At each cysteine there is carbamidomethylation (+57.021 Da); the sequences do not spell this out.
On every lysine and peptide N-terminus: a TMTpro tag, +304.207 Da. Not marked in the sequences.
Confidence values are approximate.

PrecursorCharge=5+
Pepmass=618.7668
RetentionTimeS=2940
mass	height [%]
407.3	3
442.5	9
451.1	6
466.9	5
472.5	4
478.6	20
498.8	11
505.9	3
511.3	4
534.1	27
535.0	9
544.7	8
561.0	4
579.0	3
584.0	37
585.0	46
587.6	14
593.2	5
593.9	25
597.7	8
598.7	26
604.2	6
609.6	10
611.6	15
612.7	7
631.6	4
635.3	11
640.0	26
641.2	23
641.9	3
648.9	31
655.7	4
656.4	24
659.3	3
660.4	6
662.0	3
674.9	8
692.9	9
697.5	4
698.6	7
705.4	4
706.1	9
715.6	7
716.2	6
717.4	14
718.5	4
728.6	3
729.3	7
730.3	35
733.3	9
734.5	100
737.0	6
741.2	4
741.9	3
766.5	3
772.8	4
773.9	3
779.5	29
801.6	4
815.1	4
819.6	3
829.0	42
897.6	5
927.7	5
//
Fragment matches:
442.5 → y2++
498.8 → y3++
585.0 → y5++
648.9 → y6++
717.4 → y7++
593.9 → y10+++
635.3 → b3
656.4 → b6++
706.1 → b7++
779.5 → b8++
829.0 → b9++
598.7 → b5++ or b10+++
Best candidate: NDTKEDVFVHQTAIKK [99%]
Modified residues: only the fixed ones | Mass error: -1.6 ppm | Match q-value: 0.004 | Residues whose order the peaks leave open: N1-T3, K4-D6, T12-A13

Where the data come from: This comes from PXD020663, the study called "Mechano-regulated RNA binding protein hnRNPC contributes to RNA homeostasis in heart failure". Source organism: Homo sapiens. Digested with trypsin. How were the spectra acquired? On Orbitrap Fusion Lumos, using CID. The fragment scans are low resolution (about ±0.5 m/z).